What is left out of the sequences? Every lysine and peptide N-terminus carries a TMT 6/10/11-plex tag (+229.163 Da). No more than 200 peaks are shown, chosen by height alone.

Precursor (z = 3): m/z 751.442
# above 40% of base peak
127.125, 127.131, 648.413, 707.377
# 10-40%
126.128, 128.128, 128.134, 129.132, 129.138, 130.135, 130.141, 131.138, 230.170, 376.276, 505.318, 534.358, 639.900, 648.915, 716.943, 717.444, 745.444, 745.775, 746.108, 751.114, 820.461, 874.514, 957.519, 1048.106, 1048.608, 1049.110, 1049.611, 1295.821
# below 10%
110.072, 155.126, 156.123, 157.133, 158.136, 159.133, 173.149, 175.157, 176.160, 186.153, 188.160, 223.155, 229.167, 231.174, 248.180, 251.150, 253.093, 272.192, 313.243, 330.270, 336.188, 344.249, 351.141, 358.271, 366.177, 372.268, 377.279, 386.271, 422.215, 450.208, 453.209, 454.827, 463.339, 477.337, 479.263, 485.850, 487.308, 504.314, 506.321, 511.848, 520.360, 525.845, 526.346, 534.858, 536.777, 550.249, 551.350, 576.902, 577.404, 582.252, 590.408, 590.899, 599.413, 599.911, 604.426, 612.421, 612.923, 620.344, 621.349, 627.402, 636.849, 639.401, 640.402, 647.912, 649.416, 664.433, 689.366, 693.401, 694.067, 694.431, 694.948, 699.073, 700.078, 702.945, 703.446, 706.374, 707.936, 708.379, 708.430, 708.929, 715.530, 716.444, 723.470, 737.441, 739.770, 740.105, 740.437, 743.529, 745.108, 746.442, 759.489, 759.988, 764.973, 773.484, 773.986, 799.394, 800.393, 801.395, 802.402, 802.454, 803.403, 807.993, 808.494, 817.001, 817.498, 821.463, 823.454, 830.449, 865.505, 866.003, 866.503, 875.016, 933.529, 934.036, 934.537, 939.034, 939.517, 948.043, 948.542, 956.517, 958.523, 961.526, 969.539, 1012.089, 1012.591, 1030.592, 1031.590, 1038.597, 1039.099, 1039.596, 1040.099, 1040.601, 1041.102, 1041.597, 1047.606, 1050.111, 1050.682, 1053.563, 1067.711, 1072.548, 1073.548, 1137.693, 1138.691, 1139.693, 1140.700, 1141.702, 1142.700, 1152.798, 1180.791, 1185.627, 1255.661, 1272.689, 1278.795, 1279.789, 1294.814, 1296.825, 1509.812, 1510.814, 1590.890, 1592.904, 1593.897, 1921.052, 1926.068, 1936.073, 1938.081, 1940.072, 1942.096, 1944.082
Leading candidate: RKPLNIDHLSDEK (confidence 0.99)
Modifications: only the fixed ones
Chemical formula: C91[13C]12H173N24[15N]3O28
Calculated mass: 2251.3257 Da
Bond coverage: 11 of 12
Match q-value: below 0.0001
Measured neutral mass: 2251.304 Da
Order not shown by the fragments: P3-L4
Fragment matches:
110.07	imm. H
126.13	reporter
127.13	reporter
127.13	reporter
128.13	reporter
128.13	reporter
129.13	reporter
129.14	reporter
130.14	reporter
130.14	reporter
131.14	reporter
223.16	internal-HL-CO
230.17	cleaved tag
231.17	cleaved tag M+1
251.15	internal-HL
253.09	internal-DH
358.27	y_1-H2O
366.18	internal-IDH
372.27	b_2++
376.28	y_1
377.28	y_1 M+1
386.27	b_1
453.21	internal-DHLS
477.34	b_4++
479.26	y_6++
487.31	y_2-H2O
505.32	y_2
506.32	y_2 M+1
525.85	b_5-NH3++
526.35	b_5-NH3++ M+1
534.36	b_5++
534.86	b_5++ M+1
536.78	y_7++
590.90	b_6++
620.34	y_3
621.35	y_3 M+1
639.90	b_7-NH3++
640.40	b_7-NH3++ M+1
648.41	b_7++
648.92	b_7++ M+1
649.42	b_7++ M+2
689.37	y_4-H2O
707.38	y_4
707.94	b_8-H2O++
708.38	y_4 M+1
708.43	b_8-NH3++
708.93	b_8-NH3++ M+1
715.53	a_2
716.94	b_8++
717.44	b_8++ M+1
743.53	b_2
745.44	parent-H2O+++
745.78	parent-NH3+++
746.11	parent-NH3+++ M+1
746.44	parent-NH3+++ M+2
764.97	b_9-NH3++
773.48	b_9++
773.99	b_9++ M+1
802.45	y_5-H2O
807.99	b_10-H2O++
808.49	b_10-H2O++ M+1
817.00	b_10++
817.50	b_10++ M+1
820.46	y_5
821.46	y_5 M+1
865.51	b_11-H2O++
866.00	b_11-NH3++
866.50	b_11-NH3++ M+1
874.51	b_11++
875.02	b_11++ M+1
934.04	y_12++
934.54	y_12++ M+1
939.03	b_12++
939.52	y_6-H2O
957.52	y_6
958.52	y_6 M+1
1050.68	b_5-NH3
1067.71	b_5
1072.55	y_7
1073.55	y_7 M+1
1152.80	a_6
1180.79	b_6
1185.63	y_8
1278.80	b_7-NH3
1279.79	b_7-NH3 M+1
1295.82	b_7
1296.83	b_7 M+1
1509.81	y_11
1510.81	y_11 M+1

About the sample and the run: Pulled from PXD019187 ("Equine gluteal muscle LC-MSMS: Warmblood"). Origin (species): Equus caballus. Conditions of this sample: strain: Warmblood; material: gluteus medius muscle; mixed groups: myofibrillar myopathy and control horses in one TMT10 set; extract: RIPA buffer protein extract, tryptic peptides. Digestion: trypsin. Which instrument? Q Exactive HF.